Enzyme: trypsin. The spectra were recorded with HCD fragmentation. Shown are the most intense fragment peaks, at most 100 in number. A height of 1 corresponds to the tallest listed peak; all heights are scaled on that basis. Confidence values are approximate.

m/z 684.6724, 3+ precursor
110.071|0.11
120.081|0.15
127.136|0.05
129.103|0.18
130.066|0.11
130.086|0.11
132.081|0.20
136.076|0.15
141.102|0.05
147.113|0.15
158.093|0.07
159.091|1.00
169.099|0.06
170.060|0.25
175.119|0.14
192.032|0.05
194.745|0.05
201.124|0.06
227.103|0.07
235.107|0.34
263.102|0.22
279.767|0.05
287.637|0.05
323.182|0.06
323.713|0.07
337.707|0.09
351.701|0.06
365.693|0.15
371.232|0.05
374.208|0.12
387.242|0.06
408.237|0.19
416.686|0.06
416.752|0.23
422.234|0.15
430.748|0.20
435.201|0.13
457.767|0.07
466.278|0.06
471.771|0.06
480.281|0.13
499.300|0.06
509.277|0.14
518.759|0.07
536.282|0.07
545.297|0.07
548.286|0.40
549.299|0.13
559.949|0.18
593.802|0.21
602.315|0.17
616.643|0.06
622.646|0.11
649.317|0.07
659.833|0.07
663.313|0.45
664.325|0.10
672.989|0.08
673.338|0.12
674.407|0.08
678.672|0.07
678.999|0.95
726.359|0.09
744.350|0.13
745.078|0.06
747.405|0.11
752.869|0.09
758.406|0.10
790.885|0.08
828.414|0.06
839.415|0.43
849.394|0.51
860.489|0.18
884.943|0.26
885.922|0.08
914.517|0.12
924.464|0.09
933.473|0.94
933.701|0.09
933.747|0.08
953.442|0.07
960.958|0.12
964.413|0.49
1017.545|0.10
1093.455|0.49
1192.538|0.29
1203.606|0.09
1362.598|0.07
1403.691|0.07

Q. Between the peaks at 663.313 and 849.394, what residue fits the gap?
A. A gap of 186.081 fits tryptophan (W), residue mass 186.079.

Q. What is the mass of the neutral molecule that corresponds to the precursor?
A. By the relation M = (m/z − 1.00728) × 3, M is 2050.995 Da.

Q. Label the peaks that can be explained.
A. {"175.119": "y1 +R", "435.201": "y3 +ME", "548.286": "y4 +L", "663.313": "y5 +D", "849.394": "y6 +W", "964.413": "y7 +D", "1093.455": "y8 +E", "1192.538": "y9 +V", "884.943": "y14++", "933.473": "y15++ +P", "622.646": "y15+++", "747.405": "b6", "374.208": "b6++", "860.489": "b7 +I", "430.748": "b7++", "480.281": "b8++ +V", "602.315": "b10++ +ED", "752.869": "b12++ +WD", "158.093": "y1-NH3", "416.686": "y6-NH3++", "924.464": "y15-H2O++", "365.693": "b6-NH3++", "422.234": "b7-NH3++", "471.771": "b8-NH3++", "593.802": "b10-NH3++", "744.350": "b12-NH3++", "678.672": "precursor-H2O+++", "678.999": "precursor-NH3+++", "674.407": "int. PIRHGI", "110.071": "Imm-H", "159.091": "Imm-W"}

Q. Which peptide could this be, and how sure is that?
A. WPIRHGIVEDWDLMER, probability 99%